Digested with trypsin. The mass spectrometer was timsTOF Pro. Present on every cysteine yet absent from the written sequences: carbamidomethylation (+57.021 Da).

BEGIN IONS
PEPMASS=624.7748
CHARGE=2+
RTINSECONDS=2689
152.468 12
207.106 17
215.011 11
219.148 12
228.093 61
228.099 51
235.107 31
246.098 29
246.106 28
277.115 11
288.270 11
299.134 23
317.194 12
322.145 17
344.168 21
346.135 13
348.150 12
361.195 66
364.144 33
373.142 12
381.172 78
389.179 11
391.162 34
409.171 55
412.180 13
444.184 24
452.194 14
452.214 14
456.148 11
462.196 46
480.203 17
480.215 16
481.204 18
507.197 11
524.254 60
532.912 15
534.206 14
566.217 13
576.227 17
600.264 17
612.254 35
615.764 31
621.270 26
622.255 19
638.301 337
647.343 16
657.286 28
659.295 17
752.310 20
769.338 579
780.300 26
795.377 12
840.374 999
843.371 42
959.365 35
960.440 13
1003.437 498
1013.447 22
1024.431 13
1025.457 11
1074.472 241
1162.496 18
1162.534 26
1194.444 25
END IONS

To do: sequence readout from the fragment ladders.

Taking the precursor at m/z 624.7748 with its charge of 2+, we get a neutral mass of 1247.535 Da.

y series (read from the C-terminus; start 19.018, water plus a proton):
y2 361.195: +342.177 = a gap consistent with R + W
y3 524.254: +163.059 = Y
y4 638.301: +114.047 = N
y5 769.338: +131.037 = M
y6 840.374: +71.036 = A
y7 1003.437: +163.063 = Y
y8 1074.472: +71.035 = A
Step from the final y ion to the whole peptide (MH+): 174.07 = possibly S + S

Starting from a proton (1.007), the b series reads from the N-terminus:
b ion 246.106: +245.099 = a gap consistent with M + N
b ion 409.171: +163.065 = Y
b ion 480.203: +71.032 = A

Putting the steps together: [174.07 Da]AYAMNY[342.177 Da]. This is not a full sequence.

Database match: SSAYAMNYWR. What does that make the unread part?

174.07 Da is SS, whose residues add up to 174.064.
342.177 Da is WR, whose residues add up to 342.180.
Peptide mass: 1247.539 Da (calculated).

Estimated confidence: almost certain, 99%
Peak assignments: b3-H2O at 228.099; int(AY) at 235.107; b3 at 246.106; y2-NH3 at 344.168; y2 at 361.195; a4 at 381.172; b4 at 409.171; y6-NH3++ at 412.180; b5-H2O at 462.196; b5 at 480.203; y3 at 524.254; parent-H2O++ at 615.764; y4-NH3 at 621.270; y4 at 638.301; y5-NH3 at 752.310; y5 at 769.338; y6 at 840.374; y7 at 1003.437; y8 at 1074.472